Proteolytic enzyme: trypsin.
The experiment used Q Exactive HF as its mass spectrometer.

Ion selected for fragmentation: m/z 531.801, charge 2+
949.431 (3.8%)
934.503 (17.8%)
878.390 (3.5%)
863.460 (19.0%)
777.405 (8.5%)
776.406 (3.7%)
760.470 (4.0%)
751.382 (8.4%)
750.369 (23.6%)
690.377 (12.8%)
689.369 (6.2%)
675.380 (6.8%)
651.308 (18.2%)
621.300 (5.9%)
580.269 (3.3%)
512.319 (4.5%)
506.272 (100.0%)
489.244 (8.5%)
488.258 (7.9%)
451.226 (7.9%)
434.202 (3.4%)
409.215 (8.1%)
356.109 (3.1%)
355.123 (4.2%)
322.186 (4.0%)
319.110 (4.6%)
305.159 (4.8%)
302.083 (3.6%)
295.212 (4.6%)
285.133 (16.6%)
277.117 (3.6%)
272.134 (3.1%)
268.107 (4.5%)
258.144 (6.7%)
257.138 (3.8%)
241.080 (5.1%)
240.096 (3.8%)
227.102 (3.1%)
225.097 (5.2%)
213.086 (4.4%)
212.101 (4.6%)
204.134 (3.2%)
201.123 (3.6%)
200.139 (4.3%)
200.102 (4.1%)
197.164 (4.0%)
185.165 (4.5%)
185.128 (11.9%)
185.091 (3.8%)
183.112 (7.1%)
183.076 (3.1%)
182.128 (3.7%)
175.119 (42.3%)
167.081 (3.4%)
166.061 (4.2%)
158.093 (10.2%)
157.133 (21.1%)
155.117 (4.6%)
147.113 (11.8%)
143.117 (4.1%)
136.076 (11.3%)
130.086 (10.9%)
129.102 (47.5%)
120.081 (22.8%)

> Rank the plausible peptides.
#1 KAIVAEFER (prob. 98%)

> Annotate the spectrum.
- 120.081: immonium F
- 158.093: y1-NH3
- 175.119: y1
- 182.128: b2-H2O
- 183.112: b2-NH3
- 200.139: b2
- 295.212: b3-H2O
- 434.202: y3-NH3
- 451.226: y3
- 580.269: y4
- 651.308: y5
- 750.369: y6
- 863.460: y7
- 934.503: y8
Looks chimeric with: LAQEDPSFR [z=2] - b2 185.128, y2 322.186, y3 409.215, y4 506.272, y5 621.300, y8 949.431